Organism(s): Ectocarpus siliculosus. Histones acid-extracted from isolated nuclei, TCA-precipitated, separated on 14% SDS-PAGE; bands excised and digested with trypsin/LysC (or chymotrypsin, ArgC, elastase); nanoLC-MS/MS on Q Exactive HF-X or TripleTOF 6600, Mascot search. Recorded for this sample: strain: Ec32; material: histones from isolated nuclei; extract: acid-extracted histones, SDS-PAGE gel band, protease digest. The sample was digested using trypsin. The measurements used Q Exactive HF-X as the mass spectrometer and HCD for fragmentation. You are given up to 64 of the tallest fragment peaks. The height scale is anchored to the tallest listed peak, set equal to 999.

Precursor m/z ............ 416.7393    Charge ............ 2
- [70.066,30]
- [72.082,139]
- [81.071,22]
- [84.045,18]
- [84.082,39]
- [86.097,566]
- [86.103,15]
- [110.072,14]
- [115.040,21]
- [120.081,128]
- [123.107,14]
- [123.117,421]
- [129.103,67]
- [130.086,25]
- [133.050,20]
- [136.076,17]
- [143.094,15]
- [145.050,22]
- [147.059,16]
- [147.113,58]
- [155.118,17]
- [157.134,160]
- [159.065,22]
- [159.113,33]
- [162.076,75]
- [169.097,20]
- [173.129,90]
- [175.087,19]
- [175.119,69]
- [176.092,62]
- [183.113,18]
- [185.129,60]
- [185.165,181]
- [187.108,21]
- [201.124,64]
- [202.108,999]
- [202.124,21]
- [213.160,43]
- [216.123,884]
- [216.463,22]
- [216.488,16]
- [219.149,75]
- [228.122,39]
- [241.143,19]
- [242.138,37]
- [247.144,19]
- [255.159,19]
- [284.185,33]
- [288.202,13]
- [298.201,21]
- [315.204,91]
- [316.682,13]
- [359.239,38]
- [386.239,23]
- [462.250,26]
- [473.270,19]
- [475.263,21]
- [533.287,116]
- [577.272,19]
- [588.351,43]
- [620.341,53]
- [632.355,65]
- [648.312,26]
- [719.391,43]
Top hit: LSVC(pam)ALR
Confidence: leaning
Observed mass: 831.464 Da
Ions assigned:
y1 175.119
y2 288.202
y3 359.239
y4 533.287
y5 632.355
y5++ 316.682
y6 719.391
b2 201.124
b2-H2O 183.113
a2 173.129
imm V 72.082
imm L/I 86.097